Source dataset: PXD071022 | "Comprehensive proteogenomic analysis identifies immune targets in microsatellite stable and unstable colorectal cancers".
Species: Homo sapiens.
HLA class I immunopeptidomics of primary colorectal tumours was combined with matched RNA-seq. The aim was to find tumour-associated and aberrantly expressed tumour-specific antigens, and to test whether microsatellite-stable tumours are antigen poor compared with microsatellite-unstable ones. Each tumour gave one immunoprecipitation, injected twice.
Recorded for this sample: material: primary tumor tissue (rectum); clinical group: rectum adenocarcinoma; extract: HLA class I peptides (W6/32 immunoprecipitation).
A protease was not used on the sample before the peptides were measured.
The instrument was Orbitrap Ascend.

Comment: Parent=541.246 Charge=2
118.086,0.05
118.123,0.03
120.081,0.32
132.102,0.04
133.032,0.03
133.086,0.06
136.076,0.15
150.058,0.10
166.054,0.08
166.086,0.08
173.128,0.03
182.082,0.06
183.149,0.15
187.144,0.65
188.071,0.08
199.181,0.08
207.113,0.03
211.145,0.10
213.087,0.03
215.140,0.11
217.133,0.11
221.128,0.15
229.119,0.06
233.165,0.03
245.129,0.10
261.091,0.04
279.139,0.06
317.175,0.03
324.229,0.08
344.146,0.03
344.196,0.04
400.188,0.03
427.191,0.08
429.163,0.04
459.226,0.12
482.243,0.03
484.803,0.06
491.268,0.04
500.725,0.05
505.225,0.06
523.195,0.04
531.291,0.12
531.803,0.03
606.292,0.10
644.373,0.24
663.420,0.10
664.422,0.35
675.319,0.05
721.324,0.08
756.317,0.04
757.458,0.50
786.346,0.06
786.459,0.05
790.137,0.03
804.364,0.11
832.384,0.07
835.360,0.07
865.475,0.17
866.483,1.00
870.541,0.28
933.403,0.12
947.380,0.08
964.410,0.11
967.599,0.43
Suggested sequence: FPFVDDNEV (90%)
PTMs: none | Chemical formula: C50H68N10O17 | Calculated mass: 1080.4764 Da | Share of listed intensity explained: 15% | Cleavages seen: 6 of 8 | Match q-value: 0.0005 | Protein match: Nuclear factor erythroid 2-related factor 2 (NFE2L2, Q16236) | Position in protein: 127-135 | Organism: Homo sapiens | Observed mass: 1080.477 Da | Order taken from the database: F1-P2, F3-V4
Assigned peaks: {"118.09": "y1", "120.08": "imm(F)", "217.13": "a2", "229.12": "y2-H2O", "245.13": "b2", "344.15": "y3-NH3", "491.27": "b4", "606.29": "b5", "721.32": "b6", "835.36": "b7", "947.38": "b8-NH3", "964.41": "b8"}